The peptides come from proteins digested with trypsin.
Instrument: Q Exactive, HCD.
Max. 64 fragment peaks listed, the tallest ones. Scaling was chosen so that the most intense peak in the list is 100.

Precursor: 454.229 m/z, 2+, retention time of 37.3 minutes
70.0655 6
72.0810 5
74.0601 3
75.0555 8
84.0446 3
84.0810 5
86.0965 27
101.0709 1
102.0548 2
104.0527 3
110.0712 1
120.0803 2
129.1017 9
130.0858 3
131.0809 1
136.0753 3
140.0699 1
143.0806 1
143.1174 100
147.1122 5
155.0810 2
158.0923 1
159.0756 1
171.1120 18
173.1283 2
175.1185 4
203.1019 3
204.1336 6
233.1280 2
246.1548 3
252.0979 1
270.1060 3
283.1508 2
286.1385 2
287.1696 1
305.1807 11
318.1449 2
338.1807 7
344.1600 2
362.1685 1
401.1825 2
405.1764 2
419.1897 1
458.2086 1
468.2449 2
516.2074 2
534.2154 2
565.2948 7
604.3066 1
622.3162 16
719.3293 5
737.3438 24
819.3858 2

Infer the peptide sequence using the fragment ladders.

The precursor's neutral mass is 906.443 Da, given m/z 454.229 and charge 2+.

y ions, from the C-terminus, starting at water plus a proton (19.018):
y1 147.1122: +128.0944 = K
y2 204.1336: +57.0214 = G
y3 305.1807: +101.0471 = T
y4 468.2449: +163.0642 = Y
y5 565.2948: +97.0499 = P
y6 622.3162: +57.0214 = G
y7 737.3438: +115.0276 = D
Subtract the last y ion from the whole peptide (MH+): 170.11 = a gap that fits A + V, or G + L/I (order open)

b series read N-terminus first; origin at a proton (1.007):
b2 171.1120: +170.1047 = a gap that fits A + V, or G + L/I (order open)
b3 286.1385: +115.0265 = D

These singly charged ions give only part of the sequence: [170.1047]DGPYTGK.

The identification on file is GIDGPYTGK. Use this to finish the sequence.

The gap of 170.1047 is GI, calculated 170.106.
Peptide mass: 906.445 Da (calculated).

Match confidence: 99%
Annotated peaks:
ion	m/z
Imm-P	70.0655
Imm-T	74.0601
Imm-K-NH3	84.0810
Imm-L/I	86.0965
y1-H2O	129.1017
y1-NH3	130.0858
internal-TG-CO	131.0809
Imm-Y	136.0753
a2	143.1174
y1	147.1122
internal-GP	155.0810
internal-TG	159.0756
b2	171.1120
y2	204.1336
internal-DGP	270.1060
y5^2	283.1508
b3	286.1385
y3-H2O	287.1696
y3	305.1807
internal-GPY	318.1449
internal-PYT-H2O	344.1600
internal-PYT	362.1685
internal-GPYT	419.1897
y4	468.2449
y5	565.2948
y6-H2O	604.3066
y6	622.3162
y7-H2O	719.3293
y7	737.3438